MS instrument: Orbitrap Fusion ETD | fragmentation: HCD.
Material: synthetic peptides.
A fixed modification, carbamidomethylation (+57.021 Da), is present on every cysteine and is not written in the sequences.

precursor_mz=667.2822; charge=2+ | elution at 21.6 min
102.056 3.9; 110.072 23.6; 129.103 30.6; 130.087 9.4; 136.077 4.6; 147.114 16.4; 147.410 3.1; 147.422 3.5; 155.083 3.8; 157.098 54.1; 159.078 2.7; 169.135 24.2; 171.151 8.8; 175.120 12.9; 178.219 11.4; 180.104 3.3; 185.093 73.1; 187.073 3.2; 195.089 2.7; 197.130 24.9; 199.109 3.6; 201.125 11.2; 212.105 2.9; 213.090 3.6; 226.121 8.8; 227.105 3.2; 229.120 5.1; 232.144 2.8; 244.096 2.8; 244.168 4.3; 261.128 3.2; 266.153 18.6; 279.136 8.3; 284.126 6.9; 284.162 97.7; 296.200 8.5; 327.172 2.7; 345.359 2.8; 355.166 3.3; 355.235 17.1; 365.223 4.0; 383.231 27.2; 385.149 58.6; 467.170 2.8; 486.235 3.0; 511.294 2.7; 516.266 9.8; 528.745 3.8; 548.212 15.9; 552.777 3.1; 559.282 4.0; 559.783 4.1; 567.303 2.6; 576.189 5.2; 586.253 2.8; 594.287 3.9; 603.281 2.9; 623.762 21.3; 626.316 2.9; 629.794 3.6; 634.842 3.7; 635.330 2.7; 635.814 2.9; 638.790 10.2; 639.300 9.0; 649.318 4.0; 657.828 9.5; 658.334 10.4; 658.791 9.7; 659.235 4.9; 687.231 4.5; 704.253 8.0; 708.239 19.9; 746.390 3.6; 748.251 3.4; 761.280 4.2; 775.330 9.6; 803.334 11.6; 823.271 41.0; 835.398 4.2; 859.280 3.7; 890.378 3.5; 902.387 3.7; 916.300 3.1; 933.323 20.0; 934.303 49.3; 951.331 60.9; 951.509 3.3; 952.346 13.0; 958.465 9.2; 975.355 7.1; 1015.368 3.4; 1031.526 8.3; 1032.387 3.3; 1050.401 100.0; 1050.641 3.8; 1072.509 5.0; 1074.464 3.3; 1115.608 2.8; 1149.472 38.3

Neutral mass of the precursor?
Neutral mass = 2 × (m/z − 1.00728) = 1332.550 Da.

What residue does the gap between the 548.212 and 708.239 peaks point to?
A gap of 160.027 fits cysteine (C) with carbamidomethylation, residue mass 160.031.

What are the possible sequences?
* SPVVQDCYHGDG 99%

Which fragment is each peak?
imm. H = 110.07, imm. Y = 136.08, a2 = 157.10, internal PV-CO = 169.14, b2 = 185.09, internal HG = 195.09, internal PV = 197.13, internal QD = 244.10, b3-H2O = 266.15, b3 = 284.16, internal PVV = 296.20, a4 = 355.24, b4-H2O = 365.22, b4 = 383.23, y4 = 385.15, b5 = 511.29, y5 = 548.21, internal DCYH = 576.19, y11²⁺ = 623.76, b6 = 626.32, y6 = 708.24, y7 = 823.27, y8-H2O = 933.32, y8-NH3 = 934.30, y8 = 951.33, y8 iso1 = 952.35, y9-H2O = 1032.39, y9 = 1050.40, y10 = 1149.47

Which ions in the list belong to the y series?
y4, y5, y6, y7, y8, y9, y10 and y11.

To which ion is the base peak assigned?
At m/z 1050.401 the ion is y9, which denotes the last 9 residues (VQDCYHGDG), charge 1+.